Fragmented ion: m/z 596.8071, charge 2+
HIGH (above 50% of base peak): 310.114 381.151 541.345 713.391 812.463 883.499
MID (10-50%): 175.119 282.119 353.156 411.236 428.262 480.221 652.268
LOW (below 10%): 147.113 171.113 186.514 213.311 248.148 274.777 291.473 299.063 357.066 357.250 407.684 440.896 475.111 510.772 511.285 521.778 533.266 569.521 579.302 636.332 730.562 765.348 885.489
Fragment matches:
  175.119 y1
  428.262 y4
  541.345 y5
  713.391 y7
  812.463 y8
  883.499 y9
  310.114 b3
  381.151 b4
  480.221 b5
  652.268 b7
  765.348 b8
  411.236 y4-NH3
  282.119 a3
  353.156 a4
  171.113 int(AV)
Rank 1: [Formyl]-SGHAVGDIPGVR (75%); or S[Formyl]GHAVGDIPGVR (15%)
The fragments leave the site open.
Species: Caenorhabditis elegans

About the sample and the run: Organism(s): Caenorhabditis elegans. RNA pulldown study to find proteins that read 5-methylcytosine (m5C) and its oxidised derivatives (hm5C, hm5Cm, f5C) in C. elegans. Biotinylated RNA baits carrying modified cytosines in single-strand, double-strand and loop contexts were incubated with whole-worm lysates from gravid adults, with beads-only and unmodified-C baits as controls, in biological triplicate. Whole-worm lysate pulldown with biotinylated modified RNA baits; TCEP reduction, iodoacetamide alkylation, Lys-C/trypsin digestion, C18 desalting; nano RP-LC (50 cm EASY-Spray C18, 4 h gradient) on Q Exactive, DDA top-15 HCD; MaxQuant, iBAQ. Sample details: material: whole worm lysate, RNA bait pulldown; time: gravid adult; medium: NGM plates with E. coli HB101. Proteins were proteolysed with trypsin. Measurements were performed with Q Exactive as the instrument. Charge deconvolution was applied to those fragments whose charge was readable.